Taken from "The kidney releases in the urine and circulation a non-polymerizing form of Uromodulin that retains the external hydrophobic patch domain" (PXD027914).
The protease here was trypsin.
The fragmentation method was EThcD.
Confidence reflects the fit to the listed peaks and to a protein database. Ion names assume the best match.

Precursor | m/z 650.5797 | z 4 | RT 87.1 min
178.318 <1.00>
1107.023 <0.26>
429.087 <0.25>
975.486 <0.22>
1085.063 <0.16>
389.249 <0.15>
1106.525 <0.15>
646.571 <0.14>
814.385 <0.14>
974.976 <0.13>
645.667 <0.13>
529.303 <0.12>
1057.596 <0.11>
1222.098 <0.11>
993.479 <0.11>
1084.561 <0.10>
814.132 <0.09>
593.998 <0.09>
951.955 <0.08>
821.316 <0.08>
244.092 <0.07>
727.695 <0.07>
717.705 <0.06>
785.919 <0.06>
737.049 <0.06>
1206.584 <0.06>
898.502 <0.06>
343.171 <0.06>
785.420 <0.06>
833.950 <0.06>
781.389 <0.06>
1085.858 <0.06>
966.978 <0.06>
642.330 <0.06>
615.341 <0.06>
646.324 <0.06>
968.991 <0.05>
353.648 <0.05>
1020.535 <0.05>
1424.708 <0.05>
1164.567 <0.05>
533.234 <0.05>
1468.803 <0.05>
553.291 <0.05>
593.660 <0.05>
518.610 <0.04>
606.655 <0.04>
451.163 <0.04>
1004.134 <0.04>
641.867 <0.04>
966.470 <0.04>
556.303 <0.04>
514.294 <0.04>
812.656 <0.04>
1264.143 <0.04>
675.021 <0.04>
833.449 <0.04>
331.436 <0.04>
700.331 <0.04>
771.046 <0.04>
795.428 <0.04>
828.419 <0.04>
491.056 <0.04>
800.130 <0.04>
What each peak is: [(353.65, "y5 2+"), (821.32, "y6"), (951.96, "y15 2+"), (993.48, "z16 2+"), (1106.53, "z18 2+"), (833.45, "b15 2+"), (593.66, "b16 3+"), (675.02, "b18 3+"), (717.71, "b19 3+"), (771.05, "b20 3+"), (389.25, "c4"), (615.34, "c6"), (514.29, "c10 2+"), (785.42, "c14 2+"), (898.50, "c16 2+"), (1020.54, "c18 2+"), (1084.56, "c19 2+"), (646.32, "precursor-NH3 4+"), (594.00, "b16 3+ iso1"), (646.57, "precursor-NH3 4+ iso1"), (785.92, "c14 2+ iso1"), (833.95, "b15 2+ iso1"), (1085.06, "c19 2+ iso1"), (1107.02, "z18 2+ iso1")]
Top candidate: TAAKEPVKNADLWQLLDEQC(+57.02)NR (prob. 99%)
Elemental formula: C111H179N33O37S | Calculated mass: 2598.2860 Da | Mass error: +1.4 ppm | Cleavages seen: 11 of 21 | Neutral mass: 2598.290 Da | Residues whose order the peaks leave open: T1-K4, E5-P6, K8-A10, D11-Q14, N21-R22